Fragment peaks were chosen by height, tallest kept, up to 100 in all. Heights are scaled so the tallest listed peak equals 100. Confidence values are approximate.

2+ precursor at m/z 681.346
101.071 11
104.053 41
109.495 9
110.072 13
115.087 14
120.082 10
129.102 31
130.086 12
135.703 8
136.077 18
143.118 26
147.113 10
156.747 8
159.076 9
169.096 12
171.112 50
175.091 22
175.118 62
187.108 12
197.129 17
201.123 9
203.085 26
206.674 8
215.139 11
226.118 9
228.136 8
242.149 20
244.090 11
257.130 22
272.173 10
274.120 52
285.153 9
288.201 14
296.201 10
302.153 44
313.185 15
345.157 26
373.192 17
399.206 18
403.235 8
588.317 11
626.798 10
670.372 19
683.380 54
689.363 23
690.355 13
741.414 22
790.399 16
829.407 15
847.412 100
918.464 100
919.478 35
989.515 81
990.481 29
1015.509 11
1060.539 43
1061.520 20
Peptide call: VAMAAAGTTANVER
Confidence: near certain, 99%
Chemical formula: C55H96N18O20S
Matched intensity: 57%
Taxon: Mycobacterium tuberculosis
Precursor neutral mass: 1360.677 Da
Stretches of unproven order: V1-A2, A10-N11, V12-E13
Annotated peaks: 104.053 = immonium M | 143.118 = a2 | 159.076 = int(GT) | 171.112 = b2 | 175.091 = int(AM-CO) | 175.118 = y1 | 203.085 = int(AM) | 274.120 = int(AMA) | 302.153 = b3 | 345.157 = int(AMAA) | 373.192 = b4 | 403.235 = y3 | 588.317 = y5 | 689.363 = y6 | 790.399 = y7 | 829.407 = y8-H2O | 847.412 = y8 | 918.464 = y9 | 989.515 = y10 | 1060.539 = y11

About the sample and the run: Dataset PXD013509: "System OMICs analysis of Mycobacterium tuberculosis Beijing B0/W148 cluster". The sample is from Mycobacterium tuberculosis. Sample details: material: cells; medium: Middlebrook 7H9 with OADC; extract: whole-cell lysate, in-gel trypsin digest. Protease for the digest: trypsin. Instrument | Q Exactive.